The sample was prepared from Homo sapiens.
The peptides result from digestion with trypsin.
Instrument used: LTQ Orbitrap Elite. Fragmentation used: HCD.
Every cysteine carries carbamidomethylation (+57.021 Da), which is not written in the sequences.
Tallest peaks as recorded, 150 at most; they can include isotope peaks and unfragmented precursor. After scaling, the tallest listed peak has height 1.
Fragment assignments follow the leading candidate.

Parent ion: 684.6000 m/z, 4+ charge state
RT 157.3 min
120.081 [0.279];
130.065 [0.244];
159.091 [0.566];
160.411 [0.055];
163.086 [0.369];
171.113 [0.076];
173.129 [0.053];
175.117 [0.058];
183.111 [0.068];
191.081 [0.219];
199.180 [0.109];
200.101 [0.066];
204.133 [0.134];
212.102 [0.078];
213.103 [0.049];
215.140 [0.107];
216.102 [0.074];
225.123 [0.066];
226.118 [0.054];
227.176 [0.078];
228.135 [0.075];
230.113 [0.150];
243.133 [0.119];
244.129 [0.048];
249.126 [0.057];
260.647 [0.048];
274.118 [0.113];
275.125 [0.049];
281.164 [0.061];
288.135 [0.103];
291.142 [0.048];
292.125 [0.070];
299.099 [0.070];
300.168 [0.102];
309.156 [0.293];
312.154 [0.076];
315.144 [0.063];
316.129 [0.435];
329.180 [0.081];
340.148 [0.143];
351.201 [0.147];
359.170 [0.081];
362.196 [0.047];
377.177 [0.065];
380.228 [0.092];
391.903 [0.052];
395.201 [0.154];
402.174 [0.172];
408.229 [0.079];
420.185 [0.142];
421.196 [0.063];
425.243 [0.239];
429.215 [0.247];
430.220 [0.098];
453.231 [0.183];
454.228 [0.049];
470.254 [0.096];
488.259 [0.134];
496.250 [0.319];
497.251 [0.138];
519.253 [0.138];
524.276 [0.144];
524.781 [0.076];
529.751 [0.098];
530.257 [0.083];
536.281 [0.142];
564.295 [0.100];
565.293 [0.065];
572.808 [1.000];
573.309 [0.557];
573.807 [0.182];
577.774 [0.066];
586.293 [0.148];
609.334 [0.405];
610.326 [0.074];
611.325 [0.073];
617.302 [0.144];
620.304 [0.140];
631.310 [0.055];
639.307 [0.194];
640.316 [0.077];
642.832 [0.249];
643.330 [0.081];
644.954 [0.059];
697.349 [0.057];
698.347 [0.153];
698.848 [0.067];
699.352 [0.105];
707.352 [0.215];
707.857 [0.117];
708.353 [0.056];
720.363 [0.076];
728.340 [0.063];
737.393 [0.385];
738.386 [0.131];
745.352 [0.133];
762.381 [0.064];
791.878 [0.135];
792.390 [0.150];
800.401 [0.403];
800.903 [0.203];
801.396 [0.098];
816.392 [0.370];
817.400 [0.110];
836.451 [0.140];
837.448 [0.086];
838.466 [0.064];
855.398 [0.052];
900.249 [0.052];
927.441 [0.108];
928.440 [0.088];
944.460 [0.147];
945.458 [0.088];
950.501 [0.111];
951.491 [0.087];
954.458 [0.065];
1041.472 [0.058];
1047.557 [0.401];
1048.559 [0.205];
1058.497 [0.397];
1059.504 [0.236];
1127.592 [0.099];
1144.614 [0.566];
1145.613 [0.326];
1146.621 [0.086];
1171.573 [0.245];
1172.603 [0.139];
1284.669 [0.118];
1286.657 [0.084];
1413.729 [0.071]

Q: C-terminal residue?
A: Arginine, written R.

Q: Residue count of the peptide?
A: Residue count: 24.

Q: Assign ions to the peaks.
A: y1 (175.117), y3 (395.201), y4 (496.250), y5 (609.334), y6 (737.393), y7 (836.451), y8 (950.501), y9 (1047.557), y9 2+ (524.276), y10 (1144.614), y10 2+ (572.808), b1 (191.081), b2 (292.125), b3 (420.185), b4 (519.253), b5 (620.304), y6-NH3 (720.363), y10-NH3 (1127.592), y10-NH3 2+ (564.295), y12-H2O (1413.729), y12-H2O 2+ (707.352), b2-H2O (274.118), b3-H2O (402.174), b7-H2O (800.401), b12-H2O (1286.657), a1 (163.086), internal AQ (200.101), internal PN (212.102), internal LT (215.140), internal QV (228.135), internal TQ (230.113), internal WT (288.135), internal PPN (309.156), internal QW (315.144), internal TQV (329.180), internal PPNVQ (536.281), immonium F (120.081), immonium W (159.091), y4 isotope (497.251), y9 2+ isotope (524.781), y10 2+ isotope (573.309), y10 2+ 2nd isotope (573.807), y12-H2O 2+ isotope (707.857), y12-H2O 2+ 2nd isotope (708.353), y7 isotope (837.448), y9 isotope (1048.559), y10 isotope (1145.613), y10 2nd isotope (1146.621)

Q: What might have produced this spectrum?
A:
* [+43.0058]-FTQVTPTSLSAQWTPPNVQLTGYR (90%)

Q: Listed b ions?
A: b1, b2, b3, b4 and b5.

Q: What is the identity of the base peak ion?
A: Ion y10 2+ is the peak at m/z 572.808: the last 10 residues (PPNVQLTGYR), charge 2+.